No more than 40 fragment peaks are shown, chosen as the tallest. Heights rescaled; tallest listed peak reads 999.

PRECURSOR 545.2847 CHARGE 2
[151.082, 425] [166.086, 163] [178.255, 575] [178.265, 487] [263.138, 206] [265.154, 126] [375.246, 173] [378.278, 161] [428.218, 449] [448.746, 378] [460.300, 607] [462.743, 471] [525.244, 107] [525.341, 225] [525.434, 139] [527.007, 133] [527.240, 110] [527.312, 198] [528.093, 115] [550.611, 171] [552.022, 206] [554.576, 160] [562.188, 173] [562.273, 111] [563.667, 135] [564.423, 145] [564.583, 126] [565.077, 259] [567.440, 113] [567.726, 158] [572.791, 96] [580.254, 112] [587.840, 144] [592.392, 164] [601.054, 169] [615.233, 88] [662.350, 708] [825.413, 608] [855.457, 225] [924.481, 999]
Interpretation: AYKDAIYVF
Estimated confidence: 0.99
Other possibilities: none close
Mods: none
Chemical formula: C54H76N10O14
Calculated monoisotopic mass: 1088.5542 Da
Precursor error: +0.6 ppm
Intensity explained: 36%
Bonds covered: 4 of 8
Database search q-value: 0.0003
Protein: Leucine-zipper-like transcriptional regulator 1 (LZTR1, Q8N653)
Taxon: Homo sapiens
Matched peaks: 166.086 (y1); 265.154 (y2); 428.218 (y3); 462.743 (b8 2+); 662.350 (b6); 825.413 (b7); 855.457 (y7); 924.481 (b8)

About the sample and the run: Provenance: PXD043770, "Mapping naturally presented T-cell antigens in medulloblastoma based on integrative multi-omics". The sample was taken from Homo sapiens. Immunopeptidomics atlas of medulloblastoma: HLA class I and class II peptides were immunoprecipitated from tumors of patients and sequenced by LC-MS/MS to find tumor-associated antigens, compared against a benign immunopeptidome database and integrated with transcriptomic and epigenetic data. Each tumor gives HLA class I and, for some, class II eluates, often with repeated injections. Experimental condition: material: brain tumor tissue; clinical group: medulloblastoma; extract: HLA class I immunoprecipitation (W6/32). The peptides were not produced by a protease digestion step. Spectra were acquired by CID fragmentation; the instrument was Orbitrap Fusion Lumos.